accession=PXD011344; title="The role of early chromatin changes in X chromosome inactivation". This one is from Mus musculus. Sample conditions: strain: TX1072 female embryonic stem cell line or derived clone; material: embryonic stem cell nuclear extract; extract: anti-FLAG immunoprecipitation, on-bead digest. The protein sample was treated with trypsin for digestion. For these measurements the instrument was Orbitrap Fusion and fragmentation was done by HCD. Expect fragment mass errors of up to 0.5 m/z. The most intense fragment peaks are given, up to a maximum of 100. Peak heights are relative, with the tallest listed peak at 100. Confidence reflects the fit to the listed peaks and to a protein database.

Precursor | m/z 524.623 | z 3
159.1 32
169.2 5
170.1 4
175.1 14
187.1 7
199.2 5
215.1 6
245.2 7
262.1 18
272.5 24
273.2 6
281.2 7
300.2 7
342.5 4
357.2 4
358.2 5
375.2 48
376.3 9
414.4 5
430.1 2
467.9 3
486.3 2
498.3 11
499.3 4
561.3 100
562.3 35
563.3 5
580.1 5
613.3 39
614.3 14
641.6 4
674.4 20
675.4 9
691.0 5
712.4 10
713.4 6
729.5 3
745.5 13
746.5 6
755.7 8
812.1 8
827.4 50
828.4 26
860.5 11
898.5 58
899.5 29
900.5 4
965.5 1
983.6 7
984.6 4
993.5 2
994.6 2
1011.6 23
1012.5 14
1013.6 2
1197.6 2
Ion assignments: 561.3 y4+, 898.5 b8+, 827.4 b7+, 375.2 y3+, 613.3 b5+, 562.3 y4+ isotope, 159.1 Imm-W, 899.5 b8+ isotope, 828.4 b7+ isotope, 1011.6 b9+, 674.4 y5+, 262.1 y2+, 175.1 y1+, 1012.5 b9+ isotope, 614.3 b5+ isotope, 745.5 y6+, 498.3 b4+, 860.5 y7+, 712.4 b6+, 376.3 y3+ isotope, 675.4 y5+ isotope, 245.2 y2-NH3+, 281.2 y4++, 746.5 y6+ isotope, 713.4 b6+ isotope, 414.4 b7++, 358.2 y3-NH3+, 499.3 b4+ isotope, 1197.6 b10+, 993.5 b9-H2O+
Potential peptides:
1) DRIIDVDALWLSR: almost certain, 99%
PTMs: none
Monoisotopic mass: 1570.8467 Da
Bond coverage: 9 of 12
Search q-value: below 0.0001
Source protein: RIKEN cDNA 2900026A02 gene (2900026A02Rik, A0A1B0GR85)
Protein's organism: Mus musculus